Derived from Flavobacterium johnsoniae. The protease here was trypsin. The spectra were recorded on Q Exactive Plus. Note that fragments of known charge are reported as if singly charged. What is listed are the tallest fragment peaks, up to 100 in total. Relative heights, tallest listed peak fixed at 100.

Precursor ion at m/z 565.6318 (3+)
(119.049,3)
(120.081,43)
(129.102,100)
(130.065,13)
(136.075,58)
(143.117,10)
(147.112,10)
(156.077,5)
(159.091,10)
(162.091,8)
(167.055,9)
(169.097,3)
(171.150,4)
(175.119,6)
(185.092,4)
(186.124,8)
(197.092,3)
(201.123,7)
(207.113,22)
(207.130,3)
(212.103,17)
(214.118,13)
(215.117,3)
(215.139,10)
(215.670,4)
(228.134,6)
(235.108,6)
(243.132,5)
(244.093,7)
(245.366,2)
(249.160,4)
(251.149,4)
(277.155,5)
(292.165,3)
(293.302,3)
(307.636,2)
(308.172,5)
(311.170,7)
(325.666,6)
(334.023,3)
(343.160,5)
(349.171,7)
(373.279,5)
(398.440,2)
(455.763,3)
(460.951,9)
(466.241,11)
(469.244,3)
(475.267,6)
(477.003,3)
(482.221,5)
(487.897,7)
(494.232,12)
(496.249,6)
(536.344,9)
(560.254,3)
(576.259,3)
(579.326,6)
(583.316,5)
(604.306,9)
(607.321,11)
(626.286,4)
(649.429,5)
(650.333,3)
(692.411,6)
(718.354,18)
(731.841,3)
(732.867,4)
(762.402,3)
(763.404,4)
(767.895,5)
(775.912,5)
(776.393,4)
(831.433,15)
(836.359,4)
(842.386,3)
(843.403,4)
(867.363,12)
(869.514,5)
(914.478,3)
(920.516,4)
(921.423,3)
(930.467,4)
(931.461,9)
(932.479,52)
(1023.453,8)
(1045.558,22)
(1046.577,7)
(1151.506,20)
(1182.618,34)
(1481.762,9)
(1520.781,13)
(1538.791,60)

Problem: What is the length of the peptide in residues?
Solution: Residue count: 15.

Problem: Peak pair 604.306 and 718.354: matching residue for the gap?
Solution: Spacing 114.048 -> asparagine (N), residue mass 114.043.

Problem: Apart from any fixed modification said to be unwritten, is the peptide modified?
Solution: Yes - carbamidomethylation on the N-terminus.

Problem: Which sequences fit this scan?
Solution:
- (cam)-VGEGIHLTLNENSVR (85%)

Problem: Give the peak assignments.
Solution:
a1: 129.102
y1: 175.119
a2: 186.124
b2: 214.118
LT internal: 215.139
LN internal: 228.134
NE internal: 244.093
IH internal: 251.149
GIH internal: 308.172
b6²⁺: 325.666
b3: 343.160
y4: 475.267
y5: 604.306
b6: 650.333
y6: 718.354
y13-NH3²⁺: 732.867
b7: 763.404
y7: 831.433
y8-H2O: 914.478
y8: 932.479
y9: 1045.558
y10: 1182.618
y13: 1481.762
b14: 1520.781
y14: 1538.791

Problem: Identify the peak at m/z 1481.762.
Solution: You are looking at y13 at m/z 1481.762, which corresponds to the last 13 residues (EGIHLTLNENSVR), charge 1+.